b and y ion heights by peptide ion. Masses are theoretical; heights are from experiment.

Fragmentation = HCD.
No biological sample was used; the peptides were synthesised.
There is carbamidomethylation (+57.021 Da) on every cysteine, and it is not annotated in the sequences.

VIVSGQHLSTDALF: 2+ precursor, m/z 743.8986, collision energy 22
166.086 10 y1
213.160 20 b2
279.170 21 y2
312.228 7 b3
350.207 2 y3
399.260 3 b4
456.282 1 b5
461.261 1 b9++
465.234 1 y4
511.785 1 b10++
566.282 2 y5
569.299 27 b11++
584.340 1 b6
588.288 1 y11++
604.817 100 b12++
637.822 7 y12++
653.314 1 y6
661.359 35 b13++
694.364 1 y13++
721.399 2 b7
766.398 1 y7
834.483 4 b8
903.457 2 y8
921.515 6 b9
1022.563 3 b10
1031.516 1 y9
1088.537 4 y10
1137.590 8 b11
1175.569 12 y11
1208.627 66 b12
1274.638 15 y12
1321.711 14 b13
1387.722 1 y13

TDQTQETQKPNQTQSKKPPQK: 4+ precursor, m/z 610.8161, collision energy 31
147.113 6 y1
217.082 69 b2
275.171 1 y2
299.190 1 y5++
345.140 20 b3
363.237 1 y6++
372.224 2 y3
406.753 2 y7++
446.188 9 b4
460.925 7 y12+++
469.277 20 y4
470.782 1 y8++
503.623 6 y13+++
521.306 4 y9++
546.309 3 y14+++
579.992 24 y15+++
585.336 2 y10++
623.006 29 y16+++
642.357 3 y11++
665.692 35 y17+++
690.883 52 y12++
699.375 100 y18+++
703.289 2 b6
742.061 65 y19+++
754.931 10 y13++
765.384 1 b20+++
780.403 33 y20+++
812.499 7 y7
818.960 4 y14++
869.484 11 y15++
934.005 11 y16++
940.557 2 y8
998.035 4 y17++
1041.605 2 y9
1048.558 3 y18++
1380.759 1 y12

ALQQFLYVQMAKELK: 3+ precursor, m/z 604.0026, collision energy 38
147.113 66 y1
185.128 71 b2
260.197 85 y2
313.187 29 b3
473.773 18 y8++
517.334 59 y4
555.305 28 y9++
588.372 70 y5
611.847 18 y10++
685.381 17 y11++
719.412 100 y6
847.471 88 y7
864.461 3 b7
946.539 100 y8
1109.602 81 y9
1222.686 31 y10
1369.755 17 y11

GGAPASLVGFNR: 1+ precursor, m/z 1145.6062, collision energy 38
175.119 100 y1
186.087 12 b3
283.140 29 b4
289.162 19 y2
354.177 36 b5
436.230 11 y3
441.209 44 b6
493.252 33 y4
554.293 29 b7
592.320 26 y5
653.362 5 b8
705.404 13 y6
710.383 4 b9
792.436 8 y7
960.526 16 y9
1031.563 5 y10

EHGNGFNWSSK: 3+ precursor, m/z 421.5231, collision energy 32
147.113 40 y1
234.145 57 y2
248.101 3 b5++
254.132 2 y4++
267.109 41 b2
321.177 100 y3
324.130 11 b3
438.173 7 b4
495.195 85 b5
507.256 56 y4
621.299 70 y5
642.263 23 b6
756.306 10 b7
768.367 2 y6

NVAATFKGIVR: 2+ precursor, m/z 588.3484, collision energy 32
175.119 11 y1
214.119 46 b2
274.187 2 y2
285.156 25 b3
356.193 5 b4
360.232 3 y6++
387.271 2 y3
410.756 9 y7++
444.293 21 y4
446.274 10 y8++
457.241 3 b5
481.793 44 y9++
531.327 11 y10++
572.388 16 y5
604.309 1 b6
719.456 24 y6
789.425 1 b8
820.504 41 y7
891.541 50 y8
902.509 1 b9
962.578 100 y9
1061.647 1 y10